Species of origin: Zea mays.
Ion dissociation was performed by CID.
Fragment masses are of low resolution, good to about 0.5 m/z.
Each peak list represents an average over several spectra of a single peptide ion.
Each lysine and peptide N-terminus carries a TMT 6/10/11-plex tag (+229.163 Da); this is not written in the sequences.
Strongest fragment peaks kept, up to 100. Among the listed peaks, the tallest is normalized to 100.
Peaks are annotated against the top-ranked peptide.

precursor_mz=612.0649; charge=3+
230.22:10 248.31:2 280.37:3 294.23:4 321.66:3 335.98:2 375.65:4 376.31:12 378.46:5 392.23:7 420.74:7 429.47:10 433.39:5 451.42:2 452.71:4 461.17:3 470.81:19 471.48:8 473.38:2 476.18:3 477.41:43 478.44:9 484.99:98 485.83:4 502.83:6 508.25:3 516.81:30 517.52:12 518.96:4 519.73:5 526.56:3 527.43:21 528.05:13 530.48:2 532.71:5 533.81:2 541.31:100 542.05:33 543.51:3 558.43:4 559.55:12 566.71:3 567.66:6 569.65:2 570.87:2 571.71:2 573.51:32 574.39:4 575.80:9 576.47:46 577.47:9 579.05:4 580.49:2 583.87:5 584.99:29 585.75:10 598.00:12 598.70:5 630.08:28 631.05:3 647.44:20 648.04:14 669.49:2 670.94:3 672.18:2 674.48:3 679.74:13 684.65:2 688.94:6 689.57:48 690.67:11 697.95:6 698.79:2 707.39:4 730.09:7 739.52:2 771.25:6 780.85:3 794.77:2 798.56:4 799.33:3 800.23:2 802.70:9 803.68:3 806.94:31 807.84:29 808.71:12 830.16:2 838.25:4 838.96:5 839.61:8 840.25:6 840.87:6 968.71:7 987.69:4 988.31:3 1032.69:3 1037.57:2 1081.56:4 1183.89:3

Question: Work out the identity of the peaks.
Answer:
ion	m/z
y(1) +K	376.31
y(2) +T	477.41
y(3) +V	576.47
y(4) +L	689.57
y(5) +I	802.70
y(7) +GQ	987.69
b(5)	1032.69
b(5)++	516.81
b(6)++ +I	573.51
b(7)++ +L	630.08
b(8)++ +V	679.74
y(3)-H2O	558.43
y(8)-H2O++	542.05
a(1) or y(3)-NH3	559.55
y(2) isotope	478.44
y(3) isotope	577.47
y(4) isotope	690.67
y(5) isotope	803.68

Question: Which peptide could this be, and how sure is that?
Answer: KM[+15.9949]LGQILVTK
P(correct): 0.99

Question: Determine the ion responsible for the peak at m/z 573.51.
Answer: That peak, m/z 573.51, is b(6)++: the first 6 residues (KMLGQI), charge 2+.

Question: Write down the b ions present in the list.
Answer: b5, b6, b7 and b8.